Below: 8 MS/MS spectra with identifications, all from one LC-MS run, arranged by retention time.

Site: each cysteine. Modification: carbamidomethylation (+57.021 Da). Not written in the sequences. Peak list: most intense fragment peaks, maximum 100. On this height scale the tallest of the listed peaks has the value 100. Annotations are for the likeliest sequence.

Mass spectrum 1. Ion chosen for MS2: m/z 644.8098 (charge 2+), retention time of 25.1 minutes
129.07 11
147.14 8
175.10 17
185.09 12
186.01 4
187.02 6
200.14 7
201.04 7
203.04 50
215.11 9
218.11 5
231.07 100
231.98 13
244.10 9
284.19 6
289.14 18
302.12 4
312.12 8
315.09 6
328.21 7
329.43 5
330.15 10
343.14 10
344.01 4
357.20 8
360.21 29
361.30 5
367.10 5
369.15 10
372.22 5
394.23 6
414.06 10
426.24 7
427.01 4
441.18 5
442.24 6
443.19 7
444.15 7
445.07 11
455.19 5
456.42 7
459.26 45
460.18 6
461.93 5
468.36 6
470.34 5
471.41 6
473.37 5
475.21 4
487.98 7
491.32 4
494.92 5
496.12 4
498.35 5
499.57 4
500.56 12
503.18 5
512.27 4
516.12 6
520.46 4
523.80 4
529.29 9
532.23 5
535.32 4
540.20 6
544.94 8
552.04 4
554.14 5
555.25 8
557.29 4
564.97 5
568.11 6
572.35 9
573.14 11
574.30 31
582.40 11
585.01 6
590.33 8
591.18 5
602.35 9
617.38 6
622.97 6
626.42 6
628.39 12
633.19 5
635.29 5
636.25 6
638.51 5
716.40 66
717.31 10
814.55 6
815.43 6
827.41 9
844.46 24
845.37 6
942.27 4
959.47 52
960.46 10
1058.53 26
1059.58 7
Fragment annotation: {"175.10": "y1", "203.04": "a2", "231.07": "b2", "289.14": "y2", "302.12": "a3", "312.12": "b3-H2O", "330.15": "b3", "343.14": "y3-NH3", "360.21": "y3", "361.30": "y3 13C", "442.24": "y4-NH3", "445.07": "b4", "459.26": "y4", "460.18": "y4 13C", "555.25": "b5-H2O", "557.29": "y5-NH3", "573.14": "b5", "574.30": "y5", "628.39": "y6-NH3", "716.40": "y7", "717.31": "y7 13C", "827.41": "y8-NH3", "844.46": "y8", "845.37": "y8 13C", "959.47": "y9", "960.46": "y9 13C", "1058.53": "y10", "1059.58": "y10 13C"}
Proposed sequence: TEVDQAADVANR - 99%
Modifications: none; Precursor error: -0.4 ppm

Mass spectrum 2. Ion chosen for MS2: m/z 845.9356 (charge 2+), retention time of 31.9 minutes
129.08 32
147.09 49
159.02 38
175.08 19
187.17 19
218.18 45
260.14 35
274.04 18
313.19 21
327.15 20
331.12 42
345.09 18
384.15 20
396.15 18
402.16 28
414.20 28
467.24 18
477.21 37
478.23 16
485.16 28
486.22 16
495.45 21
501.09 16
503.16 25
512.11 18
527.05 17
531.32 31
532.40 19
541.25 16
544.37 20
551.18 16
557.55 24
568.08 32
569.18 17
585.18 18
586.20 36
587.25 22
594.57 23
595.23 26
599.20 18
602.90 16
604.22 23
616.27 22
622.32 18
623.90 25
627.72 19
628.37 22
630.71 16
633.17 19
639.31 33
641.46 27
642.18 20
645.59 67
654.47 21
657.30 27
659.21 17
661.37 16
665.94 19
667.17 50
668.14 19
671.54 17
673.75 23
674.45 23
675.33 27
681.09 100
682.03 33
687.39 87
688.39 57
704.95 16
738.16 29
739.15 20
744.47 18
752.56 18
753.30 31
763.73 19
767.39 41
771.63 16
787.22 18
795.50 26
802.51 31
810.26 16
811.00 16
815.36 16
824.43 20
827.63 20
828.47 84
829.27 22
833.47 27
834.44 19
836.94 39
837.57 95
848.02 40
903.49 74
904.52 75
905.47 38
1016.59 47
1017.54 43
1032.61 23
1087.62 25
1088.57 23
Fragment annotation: {"129.08": "y1-H2O", "147.09": "y1", "159.02": "a2", "187.17": "b2", "218.18": "y2", "477.21": "y5", "478.23": "y5 13C", "503.16": "a6", "531.32": "b6", "641.46": "b7-H2O", "642.18": "b7-NH3", "659.21": "b7", "661.37": "y7", "667.17": "y14^2", "802.51": "y17^2", "833.47": "y9", "836.94": "prec-H2O^2", "904.52": "y10", "905.47": "y10 13C", "1032.61": "y11"}
Proposed sequence: SVGDTAKKAGDAISGDAK - 99%
Modifications: none; Precursor error: +2.0 ppm

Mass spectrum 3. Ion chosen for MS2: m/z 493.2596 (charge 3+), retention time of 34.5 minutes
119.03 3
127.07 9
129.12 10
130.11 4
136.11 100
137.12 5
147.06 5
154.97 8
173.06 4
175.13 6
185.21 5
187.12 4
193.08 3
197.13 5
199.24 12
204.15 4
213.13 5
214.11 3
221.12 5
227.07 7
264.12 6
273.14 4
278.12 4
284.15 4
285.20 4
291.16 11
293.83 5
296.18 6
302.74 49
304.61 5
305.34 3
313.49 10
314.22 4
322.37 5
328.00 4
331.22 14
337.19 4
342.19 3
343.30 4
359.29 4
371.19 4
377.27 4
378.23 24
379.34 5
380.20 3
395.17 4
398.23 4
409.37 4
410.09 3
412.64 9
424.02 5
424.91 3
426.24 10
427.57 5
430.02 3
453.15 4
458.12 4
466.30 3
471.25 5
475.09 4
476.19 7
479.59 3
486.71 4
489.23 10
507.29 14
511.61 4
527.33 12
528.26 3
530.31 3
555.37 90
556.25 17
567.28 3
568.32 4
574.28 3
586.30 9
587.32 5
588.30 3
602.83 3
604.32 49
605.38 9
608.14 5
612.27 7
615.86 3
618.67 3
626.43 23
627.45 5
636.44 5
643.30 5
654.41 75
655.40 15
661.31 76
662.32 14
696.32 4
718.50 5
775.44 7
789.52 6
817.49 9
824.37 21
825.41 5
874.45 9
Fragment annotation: {"129.12": "y1-H2O", "136.11": "immonium Y", "147.06": "y1", "197.13": "b2-NH3", "204.15": "y2", "273.14": "y3-H2O", "285.20": "a3", "291.16": "y3", "302.74": "y6^2", "331.22": "y7^2", "378.23": "y4", "379.34": "y4 13C", "412.64": "y8^2", "426.24": "b4", "489.23": "y5-H2O", "507.29": "y5", "555.37": "b5", "556.25": "b5 13C", "586.30": "y6-H2O", "604.32": "y6", "605.38": "y6 13C", "626.43": "a6", "636.44": "b6-H2O", "654.41": "b6", "655.40": "b6 13C", "661.31": "y7", "662.32": "y7 13C", "817.49": "b7", "824.37": "y8", "825.41": "y8 13C", "874.45": "b8"}
Proposed sequence: GRVIEVYGPESSGK - 99%
Modifications: none; Precursor error: -0.2 ppm

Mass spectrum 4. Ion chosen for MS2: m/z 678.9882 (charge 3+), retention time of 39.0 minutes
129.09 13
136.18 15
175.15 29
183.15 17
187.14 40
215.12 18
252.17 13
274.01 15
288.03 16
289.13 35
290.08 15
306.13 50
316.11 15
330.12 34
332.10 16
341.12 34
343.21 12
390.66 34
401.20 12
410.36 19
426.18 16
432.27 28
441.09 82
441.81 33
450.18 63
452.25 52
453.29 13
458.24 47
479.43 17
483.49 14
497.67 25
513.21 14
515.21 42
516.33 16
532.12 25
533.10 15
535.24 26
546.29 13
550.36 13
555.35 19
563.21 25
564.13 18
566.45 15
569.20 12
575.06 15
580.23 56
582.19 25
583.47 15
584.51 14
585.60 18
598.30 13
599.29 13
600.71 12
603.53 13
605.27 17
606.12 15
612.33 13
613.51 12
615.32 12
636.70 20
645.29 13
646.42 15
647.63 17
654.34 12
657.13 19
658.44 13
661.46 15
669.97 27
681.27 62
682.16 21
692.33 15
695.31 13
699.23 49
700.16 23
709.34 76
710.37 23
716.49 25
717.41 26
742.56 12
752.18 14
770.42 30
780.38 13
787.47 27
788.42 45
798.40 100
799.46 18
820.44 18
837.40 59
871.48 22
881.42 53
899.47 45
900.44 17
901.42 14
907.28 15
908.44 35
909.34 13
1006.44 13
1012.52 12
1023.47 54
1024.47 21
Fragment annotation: {"129.09": "a1", "136.18": "immonium Y", "175.15": "y1", "289.13": "y2", "343.21": "b3", "450.18": "b9^2", "452.25": "y3", "453.29": "y3 13C", "458.24": "b4", "515.21": "b5", "516.33": "b5 13C", "580.23": "y4", "612.33": "b6", "681.27": "b7-H2O", "682.16": "b7-H2O 13C", "692.33": "y5-NH3", "699.23": "b7", "700.16": "b7 13C", "709.34": "y5", "710.37": "y5 13C", "770.42": "a8", "780.38": "b8-H2O or y14-H2O^2", "798.40": "b8", "799.46": "b8 13C", "837.40": "y6", "899.47": "b9", "900.44": "b9 13C", "908.44": "y7", "909.34": "y7 13C", "1006.44": "y8-NH3", "1012.52": "b10", "1023.47": "y8", "1024.47": "y8 13C"}
Proposed sequence: RADDGPSVTLDAQEQYNR - 99%
Modifications: none; Precursor error: +1.2 ppm

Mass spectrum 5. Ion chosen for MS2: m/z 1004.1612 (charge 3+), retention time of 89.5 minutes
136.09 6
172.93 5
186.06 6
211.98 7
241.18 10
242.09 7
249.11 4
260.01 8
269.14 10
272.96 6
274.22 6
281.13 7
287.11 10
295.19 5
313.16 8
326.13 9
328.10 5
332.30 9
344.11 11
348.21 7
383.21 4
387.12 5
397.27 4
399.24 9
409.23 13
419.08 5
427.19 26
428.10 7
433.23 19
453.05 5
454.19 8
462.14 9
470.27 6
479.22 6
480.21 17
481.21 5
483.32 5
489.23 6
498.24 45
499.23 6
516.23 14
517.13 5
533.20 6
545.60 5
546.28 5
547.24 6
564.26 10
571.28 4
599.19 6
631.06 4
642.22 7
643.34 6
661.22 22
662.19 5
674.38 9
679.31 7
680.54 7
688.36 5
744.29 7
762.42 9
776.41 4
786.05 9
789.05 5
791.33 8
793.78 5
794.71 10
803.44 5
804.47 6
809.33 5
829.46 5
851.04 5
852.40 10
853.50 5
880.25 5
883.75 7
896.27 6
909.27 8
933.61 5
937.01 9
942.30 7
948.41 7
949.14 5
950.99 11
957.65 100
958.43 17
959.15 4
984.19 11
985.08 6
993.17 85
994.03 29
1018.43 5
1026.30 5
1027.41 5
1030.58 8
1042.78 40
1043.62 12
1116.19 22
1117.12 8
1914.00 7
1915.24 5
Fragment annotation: {"136.09": "immonium Y", "186.06": "b3", "269.14": "b4-H2O", "287.11": "b4", "326.13": "b5-H2O", "332.30": "y3", "344.11": "b5", "427.19": "b6-H2O", "428.10": "b6-H2O 13C", "433.23": "y4", "498.24": "b7-H2O", "499.23": "b7-H2O 13C", "516.23": "b7", "517.13": "b7 13C", "546.28": "y5", "661.22": "b8-H2O", "662.19": "b8-H2O 13C", "674.38": "y6", "679.31": "b8", "762.42": "b9-H2O", "803.44": "y7", "909.27": "y16^2 or b10-H2O", "957.65": "y17^2", "984.19": "y18-H2O^2", "993.17": "y18^2", "1026.30": "b11", "1030.58": "y9", "1042.78": "y19^2", "1116.19": "y20^2", "1914.00": "y17"}
Proposed sequence: GGATGTAYTFVAPDDAENLENIEKLTGQK - 99%
Modifications: none; Precursor error: +1.7 ppm

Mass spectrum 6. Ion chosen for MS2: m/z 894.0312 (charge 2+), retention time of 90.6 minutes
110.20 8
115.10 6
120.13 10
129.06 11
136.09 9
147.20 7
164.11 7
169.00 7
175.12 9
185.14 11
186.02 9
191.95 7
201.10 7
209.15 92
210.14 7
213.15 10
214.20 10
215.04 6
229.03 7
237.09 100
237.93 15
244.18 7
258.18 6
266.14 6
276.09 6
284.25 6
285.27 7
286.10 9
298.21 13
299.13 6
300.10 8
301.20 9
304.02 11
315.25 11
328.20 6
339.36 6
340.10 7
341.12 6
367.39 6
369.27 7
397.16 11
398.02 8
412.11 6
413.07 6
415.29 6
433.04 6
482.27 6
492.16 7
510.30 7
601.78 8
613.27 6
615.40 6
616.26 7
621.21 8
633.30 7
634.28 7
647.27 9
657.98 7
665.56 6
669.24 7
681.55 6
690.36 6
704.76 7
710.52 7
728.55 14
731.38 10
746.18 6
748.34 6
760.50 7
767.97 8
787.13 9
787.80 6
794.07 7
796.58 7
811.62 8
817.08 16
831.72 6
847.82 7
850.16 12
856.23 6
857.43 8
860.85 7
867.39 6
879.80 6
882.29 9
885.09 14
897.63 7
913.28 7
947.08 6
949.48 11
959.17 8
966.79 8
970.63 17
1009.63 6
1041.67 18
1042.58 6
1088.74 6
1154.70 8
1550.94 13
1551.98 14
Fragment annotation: {"175.12": "y1", "209.15": "a2", "237.09": "b2", "328.20": "y3-NH3", "415.29": "b4-H2O", "615.40": "b6-H2O", "633.30": "b6", "710.52": "y7-H2O", "728.55": "y7 or b7-H2O", "857.43": "y8", "885.09": "prec-H2O^2", "970.63": "y9", "1041.67": "y10", "1042.58": "y10 13C", "1154.70": "y11", "1550.94": "y15", "1551.98": "y15 13C"}
Proposed sequence: HVPVTVLALEGVQVVAR - 99%
Modifications: none; Precursor error: +0.8 ppm

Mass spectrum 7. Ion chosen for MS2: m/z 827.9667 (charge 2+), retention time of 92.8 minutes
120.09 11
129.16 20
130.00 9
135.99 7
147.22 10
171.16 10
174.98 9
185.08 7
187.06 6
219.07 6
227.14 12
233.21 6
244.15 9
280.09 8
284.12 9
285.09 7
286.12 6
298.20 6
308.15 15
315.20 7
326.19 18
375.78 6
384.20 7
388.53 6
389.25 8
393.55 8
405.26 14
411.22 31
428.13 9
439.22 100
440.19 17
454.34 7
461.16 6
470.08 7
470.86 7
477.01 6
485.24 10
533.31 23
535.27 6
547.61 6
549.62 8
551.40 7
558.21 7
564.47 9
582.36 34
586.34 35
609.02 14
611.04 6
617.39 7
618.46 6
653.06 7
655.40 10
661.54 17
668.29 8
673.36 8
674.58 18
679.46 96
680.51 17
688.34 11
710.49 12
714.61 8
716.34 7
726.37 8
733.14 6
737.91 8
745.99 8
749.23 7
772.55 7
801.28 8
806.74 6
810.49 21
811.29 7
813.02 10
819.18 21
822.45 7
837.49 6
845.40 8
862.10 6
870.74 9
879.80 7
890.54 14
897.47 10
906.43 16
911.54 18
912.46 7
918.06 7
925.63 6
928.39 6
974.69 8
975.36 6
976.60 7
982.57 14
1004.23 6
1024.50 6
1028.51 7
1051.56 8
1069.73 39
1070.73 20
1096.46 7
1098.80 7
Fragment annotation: {"120.09": "immonium F", "147.22": "y1", "185.08": "a2", "298.20": "a3", "308.15": "b3-H2O", "326.19": "b3", "411.22": "a4", "439.22": "b4", "440.19": "b4 13C", "485.24": "y4", "535.27": "y10^2", "564.47": "y5-H2O", "582.36": "y5", "586.34": "b5", "609.02": "y11^2", "655.40": "b6-H2O", "661.54": "y6-H2O", "673.36": "b6", "679.46": "y6", "680.51": "y6 13C", "726.37": "b7-H2O", "810.49": "y7", "811.29": "y7 13C", "819.18": "prec-H2O^2", "845.40": "b8", "911.54": "y8", "912.46": "y8 13C", "976.60": "b9", "982.57": "y9", "1051.56": "y10-H2O", "1069.73": "y10", "1070.73": "y10 13C"}
Proposed sequence: [Gln->pyro-Glu]-QTLLFSATMPPPIKK - 99%
Modifications: cyclisation to pyroglutamate on the N-terminus; Precursor error: +1.5 ppm

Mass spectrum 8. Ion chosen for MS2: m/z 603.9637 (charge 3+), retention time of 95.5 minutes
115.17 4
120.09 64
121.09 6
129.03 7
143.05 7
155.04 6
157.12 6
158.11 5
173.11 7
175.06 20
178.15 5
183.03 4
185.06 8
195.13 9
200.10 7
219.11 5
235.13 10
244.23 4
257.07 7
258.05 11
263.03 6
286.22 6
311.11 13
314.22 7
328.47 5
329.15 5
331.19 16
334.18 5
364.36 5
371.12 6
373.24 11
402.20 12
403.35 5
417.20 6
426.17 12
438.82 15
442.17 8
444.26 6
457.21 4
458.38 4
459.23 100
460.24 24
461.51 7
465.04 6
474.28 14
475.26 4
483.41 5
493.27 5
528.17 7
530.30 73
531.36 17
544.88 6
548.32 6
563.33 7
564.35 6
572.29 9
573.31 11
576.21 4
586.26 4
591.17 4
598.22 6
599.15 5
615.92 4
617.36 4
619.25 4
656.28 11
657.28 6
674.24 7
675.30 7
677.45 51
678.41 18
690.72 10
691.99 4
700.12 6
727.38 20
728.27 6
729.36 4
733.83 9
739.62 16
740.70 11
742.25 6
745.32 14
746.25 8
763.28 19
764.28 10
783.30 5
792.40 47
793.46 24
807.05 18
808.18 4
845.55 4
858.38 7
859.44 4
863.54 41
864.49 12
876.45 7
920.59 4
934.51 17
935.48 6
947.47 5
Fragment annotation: {"120.09": "immonium F", "173.11": "a2", "175.06": "y1", "183.03": "b2-H2O", "311.11": "b3-H2O", "314.22": "y3-NH3", "329.15": "b3", "331.19": "y3", "402.20": "y4", "426.17": "b4-H2O", "438.82": "b8^2", "442.17": "y5-NH3", "444.26": "b4", "459.23": "y5", "460.24": "y5 13C", "474.28": "b9^2", "530.30": "y6", "531.36": "y6 13C", "573.31": "b5-H2O", "591.17": "b5", "674.24": "b6-H2O", "677.45": "y7", "678.41": "y7 13C", "745.32": "b7-H2O", "763.28": "b7", "764.28": "b7 13C", "792.40": "y8", "793.46": "y8 13C", "858.38": "b8-H2O", "863.54": "y9", "864.49": "y9 13C", "876.45": "b8", "934.51": "y10", "935.48": "y10 13C", "947.47": "b9"}
Proposed sequence: EAQDFTALAADFAGAGVR - 99%
Modifications: none; Precursor error: -0.0 ppm

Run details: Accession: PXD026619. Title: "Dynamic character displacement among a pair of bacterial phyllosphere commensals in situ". The study covers Rhizobium sp. Leaf68 and Sphingomonas sp. Leaf257. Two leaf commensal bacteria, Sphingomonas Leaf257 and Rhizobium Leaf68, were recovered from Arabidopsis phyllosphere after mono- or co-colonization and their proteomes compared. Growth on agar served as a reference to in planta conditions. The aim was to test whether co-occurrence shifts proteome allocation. Protein digestion was performed with trypsin. Instrument and fragmentation method: Orbitrap Fusion, HCD. Fragments were measured at unit resolution, so match them within 0.5 m/z.